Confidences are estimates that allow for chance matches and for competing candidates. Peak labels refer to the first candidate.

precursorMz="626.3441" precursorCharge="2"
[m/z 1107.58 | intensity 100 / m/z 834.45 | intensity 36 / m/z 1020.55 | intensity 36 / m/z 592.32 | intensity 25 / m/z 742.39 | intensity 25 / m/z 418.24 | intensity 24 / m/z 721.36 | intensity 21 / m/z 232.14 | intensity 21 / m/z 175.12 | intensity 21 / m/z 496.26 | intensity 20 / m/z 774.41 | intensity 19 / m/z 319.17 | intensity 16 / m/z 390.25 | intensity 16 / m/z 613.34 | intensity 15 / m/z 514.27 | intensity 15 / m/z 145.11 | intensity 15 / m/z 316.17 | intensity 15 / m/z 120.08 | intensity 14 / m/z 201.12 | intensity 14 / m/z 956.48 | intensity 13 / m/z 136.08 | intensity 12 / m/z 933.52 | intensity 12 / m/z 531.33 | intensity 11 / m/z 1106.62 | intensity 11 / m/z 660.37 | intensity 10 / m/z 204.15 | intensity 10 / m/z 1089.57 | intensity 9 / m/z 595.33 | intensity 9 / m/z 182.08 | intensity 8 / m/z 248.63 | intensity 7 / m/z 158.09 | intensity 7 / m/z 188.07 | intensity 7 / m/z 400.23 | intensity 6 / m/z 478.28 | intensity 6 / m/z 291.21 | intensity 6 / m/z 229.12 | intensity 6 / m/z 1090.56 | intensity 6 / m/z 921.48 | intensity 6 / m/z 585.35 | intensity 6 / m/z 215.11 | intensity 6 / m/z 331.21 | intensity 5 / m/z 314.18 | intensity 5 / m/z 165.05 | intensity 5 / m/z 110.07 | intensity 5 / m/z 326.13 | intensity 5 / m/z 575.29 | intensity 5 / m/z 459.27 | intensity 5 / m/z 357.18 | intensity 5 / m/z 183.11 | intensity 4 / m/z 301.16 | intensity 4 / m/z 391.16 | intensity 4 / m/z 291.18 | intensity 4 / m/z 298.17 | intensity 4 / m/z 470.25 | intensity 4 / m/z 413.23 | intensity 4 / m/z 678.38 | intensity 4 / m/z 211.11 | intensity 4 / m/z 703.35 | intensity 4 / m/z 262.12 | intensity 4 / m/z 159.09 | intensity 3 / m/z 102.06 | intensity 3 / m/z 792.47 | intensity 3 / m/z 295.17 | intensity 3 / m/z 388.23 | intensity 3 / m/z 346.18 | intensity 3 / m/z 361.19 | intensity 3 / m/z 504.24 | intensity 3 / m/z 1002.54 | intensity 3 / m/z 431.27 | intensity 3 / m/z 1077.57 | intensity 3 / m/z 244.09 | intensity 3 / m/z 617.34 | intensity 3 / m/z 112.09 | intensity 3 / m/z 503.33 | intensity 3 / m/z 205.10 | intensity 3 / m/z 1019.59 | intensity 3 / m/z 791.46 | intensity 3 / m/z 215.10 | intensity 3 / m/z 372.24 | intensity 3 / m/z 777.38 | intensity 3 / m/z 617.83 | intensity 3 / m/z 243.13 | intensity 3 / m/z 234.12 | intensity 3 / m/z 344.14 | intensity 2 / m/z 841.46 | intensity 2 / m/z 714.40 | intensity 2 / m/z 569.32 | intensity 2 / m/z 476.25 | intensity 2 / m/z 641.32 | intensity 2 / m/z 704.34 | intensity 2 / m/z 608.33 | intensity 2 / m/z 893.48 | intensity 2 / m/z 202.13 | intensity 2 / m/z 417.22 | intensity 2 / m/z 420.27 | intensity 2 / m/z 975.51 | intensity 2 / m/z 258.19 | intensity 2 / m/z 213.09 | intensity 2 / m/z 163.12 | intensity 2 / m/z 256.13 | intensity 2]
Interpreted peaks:
102.06,imm E
112.09,imm R-NH3
120.08,imm F
145.11,cleaved tag
158.09,y1-NH3
175.12,y1
204.15,a1
215.11,y2-NH3
232.14,b1
234.12,int NF-CO
243.13,int LE
244.09,int EN
262.12,int NF
291.18,a2
301.16,b2-H2O
314.18,y3-NH3
319.17,b2
331.21,y3
357.18,int LEN
361.19,y6²⁺
390.25,a3
391.16,int ENF
400.23,b3-H2O
418.24,b3
478.28,y4
503.33,a4
504.24,int LENF
531.33,b4
575.29,y5-NH3
592.32,y5
617.34,precursor-H2O²⁺
617.83,precursor-NH3²⁺
660.37,b5
703.35,y6-H2O
704.34,y6-NH3
721.36,y6
774.41,b6
834.45,y7
893.48,a7
921.48,b7
933.52,y8
1002.54,b8-H2O
1020.55,b8
1077.57,b9
Interpretation: [iTRAQ4plex]-SSVLENFVGR
Confidence in the match: very high
PTMs: an iTRAQ 4-plex tag on the N-terminus; Molecular formula: C52[13C]3H90N15[15N]O17; Monoisotopic mass: 1250.6741 Da; Error: -0.3 ppm; Share of listed intensity explained: 50%; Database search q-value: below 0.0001; Residues whose order the peaks leave open: none

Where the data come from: Taxon: Mus musculus. Sample conditions: material: sperm; itraq mix: Cmtm4 knockout and wild type. Peptides were generated by digestion with trypsin. Mass spectrometer: Q Exactive.